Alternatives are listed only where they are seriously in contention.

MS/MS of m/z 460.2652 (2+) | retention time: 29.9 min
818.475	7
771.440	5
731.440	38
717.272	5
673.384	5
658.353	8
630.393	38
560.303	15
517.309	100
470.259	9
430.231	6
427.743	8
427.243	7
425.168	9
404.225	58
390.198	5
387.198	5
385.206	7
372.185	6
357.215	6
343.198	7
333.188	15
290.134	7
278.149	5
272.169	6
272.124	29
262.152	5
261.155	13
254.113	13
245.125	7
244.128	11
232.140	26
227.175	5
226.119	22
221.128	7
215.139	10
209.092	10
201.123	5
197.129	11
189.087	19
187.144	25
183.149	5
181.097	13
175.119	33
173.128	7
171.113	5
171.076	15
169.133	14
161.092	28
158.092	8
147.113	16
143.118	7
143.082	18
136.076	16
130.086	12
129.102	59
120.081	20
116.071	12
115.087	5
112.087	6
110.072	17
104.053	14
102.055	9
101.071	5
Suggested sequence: TSTILAASR
Match confidence: very strong
Lower-ranked matches: -
Modifications: none
Elemental formula: C38H70N12O14
Calculated mass: 918.5134 Da
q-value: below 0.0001
Protein: Replication factor C subunit 2 (Rfc37, Q9VX15)
Species: Drosophila melanogaster
Observed mass: 918.516 Da
Matched peaks:
mz,ion
175.119,y1
262.152,y2
333.188,y3
404.225,y4
517.309,y5
630.393,y6
731.440,y7
818.475,y8
189.087,b2
290.134,b3
158.092,y1-NH3
245.125,y2-NH3
387.198,y4-NH3
357.215,y7-H2O^2
171.076,b2-H2O
272.124,b3-H2O
385.206,b4-H2O
161.092,a2
115.087,internal-AA-CO
143.082,internal-AA
187.144,internal-TI-CO
197.129,internal-TI-H2O
215.139,internal-TI
227.175,internal-IL
343.198,internal-LAAS
112.087,imm. R-NH3

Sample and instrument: The sample was prepared from Drosophila melanogaster. Enzymatic digestion was performed using trypsin. The fragmentation method was HCD, and the measurements were made on Q Exactive.